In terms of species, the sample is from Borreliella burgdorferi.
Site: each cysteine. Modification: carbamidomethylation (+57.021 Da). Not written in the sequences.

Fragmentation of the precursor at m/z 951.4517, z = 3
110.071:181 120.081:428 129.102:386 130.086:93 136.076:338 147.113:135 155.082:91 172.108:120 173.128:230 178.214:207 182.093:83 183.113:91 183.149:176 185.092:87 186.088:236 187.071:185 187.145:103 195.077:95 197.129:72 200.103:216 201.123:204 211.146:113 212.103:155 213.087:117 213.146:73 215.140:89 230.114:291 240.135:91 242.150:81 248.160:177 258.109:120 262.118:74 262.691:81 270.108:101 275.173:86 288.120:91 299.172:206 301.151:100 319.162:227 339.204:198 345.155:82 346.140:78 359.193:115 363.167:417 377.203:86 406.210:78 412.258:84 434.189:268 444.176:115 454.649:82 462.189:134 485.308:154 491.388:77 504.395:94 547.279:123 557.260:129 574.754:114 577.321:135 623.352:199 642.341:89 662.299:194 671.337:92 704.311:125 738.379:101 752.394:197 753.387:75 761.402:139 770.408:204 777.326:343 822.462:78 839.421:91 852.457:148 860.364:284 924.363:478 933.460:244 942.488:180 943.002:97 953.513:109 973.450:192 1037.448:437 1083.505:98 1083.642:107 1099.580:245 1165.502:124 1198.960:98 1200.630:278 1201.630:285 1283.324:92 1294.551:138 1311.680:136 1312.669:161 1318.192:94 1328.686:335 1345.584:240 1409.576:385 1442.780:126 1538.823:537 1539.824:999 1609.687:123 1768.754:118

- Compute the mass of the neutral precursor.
  Neutral mass: 2851.333 Da; formula: (m/z − 1.00728) × 3.

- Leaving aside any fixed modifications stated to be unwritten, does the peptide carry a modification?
  Yes, it carries oxidation on M20.

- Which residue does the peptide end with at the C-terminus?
  K, lysine.

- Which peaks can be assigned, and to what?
  - y1, 147.113
- y3, 319.162
- y4, 434.189
- y5, 547.279
- y6, 662.299
- y7, 777.326
- y8, 924.363
- y9, 1037.448
- y10, 1165.502
- y11, 1294.551
- y12, 1409.576
- y14, 1609.687
- b2, 187.071
- b3, 288.120
- b7, 671.337
- b8, 770.408
- y1-H2O, 129.102
- y1-NH3, 130.086
- y3-H2O, 301.151
- y8-CH4SO, 860.364
- y9-CH4SO, 973.450
- y12-CH4SO, 1345.584
- b3-H2O, 270.108
- b8-H2O, 752.394
- b8-NH3, 753.387
- b14-H2O, 1312.669
- internal LGTS, 359.193

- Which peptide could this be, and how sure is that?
  GETQALAVTTLGTSIDEQIM(ox)DDIDGDK
Estimated probability: 0.99